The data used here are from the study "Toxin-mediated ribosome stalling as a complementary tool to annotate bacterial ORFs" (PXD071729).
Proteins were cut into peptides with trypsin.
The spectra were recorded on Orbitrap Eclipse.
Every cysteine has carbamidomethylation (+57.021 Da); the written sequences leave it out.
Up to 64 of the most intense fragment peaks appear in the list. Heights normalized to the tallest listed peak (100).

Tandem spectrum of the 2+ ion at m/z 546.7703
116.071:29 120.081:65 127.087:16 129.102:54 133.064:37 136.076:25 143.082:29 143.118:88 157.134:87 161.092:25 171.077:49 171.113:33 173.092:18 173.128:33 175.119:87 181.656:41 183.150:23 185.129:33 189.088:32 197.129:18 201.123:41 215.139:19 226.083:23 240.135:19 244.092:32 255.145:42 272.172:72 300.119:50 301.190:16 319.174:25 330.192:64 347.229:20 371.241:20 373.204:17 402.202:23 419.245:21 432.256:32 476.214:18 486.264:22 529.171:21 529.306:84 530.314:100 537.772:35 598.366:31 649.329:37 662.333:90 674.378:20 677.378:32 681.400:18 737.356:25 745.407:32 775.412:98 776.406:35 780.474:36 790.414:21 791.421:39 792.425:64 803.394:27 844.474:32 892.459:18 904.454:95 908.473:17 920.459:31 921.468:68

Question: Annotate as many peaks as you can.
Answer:
  175.12 y1 +R
  272.17 y2 +P
  419.25 y3 +F
  662.33 y5 +DQ
  775.41 y6 +L
  904.45 y7 +E
  189.09 b2 +ST
  255.15 y2-NH3
  171.08 b2-H2O
  300.12 b3-H2O
  161.09 a2
  537.77 p-H2O++
  120.08 imm(F)

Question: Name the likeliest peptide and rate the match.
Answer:
* STELDQFPR	high, 99%

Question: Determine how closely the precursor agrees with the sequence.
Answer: Taking 546.7696 as the calculated m/z, the error equals +1.2 ppm.

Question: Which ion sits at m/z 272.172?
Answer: For m/z 272.172, the assignment is y2: the last 2 residues (PR), charge 1+.

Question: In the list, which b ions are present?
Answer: b2.

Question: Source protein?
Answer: ESX-3 secretion system ATPase EccB3 (eccB3, P9WNR3), residues 147 to 155.